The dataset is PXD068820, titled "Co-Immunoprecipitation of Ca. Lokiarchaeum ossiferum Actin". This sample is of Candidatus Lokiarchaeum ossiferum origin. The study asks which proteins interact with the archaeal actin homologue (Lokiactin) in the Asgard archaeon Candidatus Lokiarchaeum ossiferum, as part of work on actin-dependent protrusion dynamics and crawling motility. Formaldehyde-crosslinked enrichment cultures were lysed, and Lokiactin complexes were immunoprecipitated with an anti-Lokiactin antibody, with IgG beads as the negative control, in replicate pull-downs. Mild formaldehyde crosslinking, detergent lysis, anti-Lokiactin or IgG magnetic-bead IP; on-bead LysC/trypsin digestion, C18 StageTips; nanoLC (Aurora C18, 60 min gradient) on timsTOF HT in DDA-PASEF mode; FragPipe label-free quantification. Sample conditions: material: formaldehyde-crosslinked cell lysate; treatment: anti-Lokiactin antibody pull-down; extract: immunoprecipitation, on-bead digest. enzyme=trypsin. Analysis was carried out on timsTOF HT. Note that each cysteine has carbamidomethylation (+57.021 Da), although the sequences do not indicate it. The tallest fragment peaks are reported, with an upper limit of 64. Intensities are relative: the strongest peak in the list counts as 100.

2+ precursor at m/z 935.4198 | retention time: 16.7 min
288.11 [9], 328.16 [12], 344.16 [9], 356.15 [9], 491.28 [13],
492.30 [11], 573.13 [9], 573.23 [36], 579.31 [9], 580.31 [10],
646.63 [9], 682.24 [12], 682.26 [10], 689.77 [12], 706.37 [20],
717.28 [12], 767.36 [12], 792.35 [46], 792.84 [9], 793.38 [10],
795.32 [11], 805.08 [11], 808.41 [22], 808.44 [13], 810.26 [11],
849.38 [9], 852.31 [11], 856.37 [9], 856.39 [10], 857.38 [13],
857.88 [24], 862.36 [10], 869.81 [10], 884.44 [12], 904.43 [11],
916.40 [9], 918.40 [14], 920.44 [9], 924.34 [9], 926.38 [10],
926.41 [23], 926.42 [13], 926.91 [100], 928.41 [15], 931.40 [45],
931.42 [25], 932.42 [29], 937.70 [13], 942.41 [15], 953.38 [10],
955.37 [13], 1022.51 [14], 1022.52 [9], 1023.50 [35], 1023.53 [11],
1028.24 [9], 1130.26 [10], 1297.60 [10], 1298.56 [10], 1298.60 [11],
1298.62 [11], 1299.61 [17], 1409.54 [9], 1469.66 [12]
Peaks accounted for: 491.28 [y5], 706.37 [y7 +QS], 1022.51 [y10 +SQT], 1297.60 [y13 +GSM], 1469.66 [y15 +GD], 792.35 [y16++ +N], 856.37 [y18++ +GA], 573.23 [b7], 717.28 [b9 +GS], 926.41 [p-H2O++], 926.91 [p-NH3++], 1298.60 [y13 isotope], 1299.61 [y13 2nd isotope]
Candidate: ASGANGDGSMSQTQSGSTVK
Estimated probability: 0.90
Could also be: none
Elemental formula: C71H120N24O33S
Matched intensity: 33%
Backbone bonds with an ion: 8 of 19
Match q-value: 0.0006
Source protein: Protease 1 (P15636)
Position in protein: 292-311
Taxon: Achromobacter lyticus
Peptide ends: one end was not made by the enzyme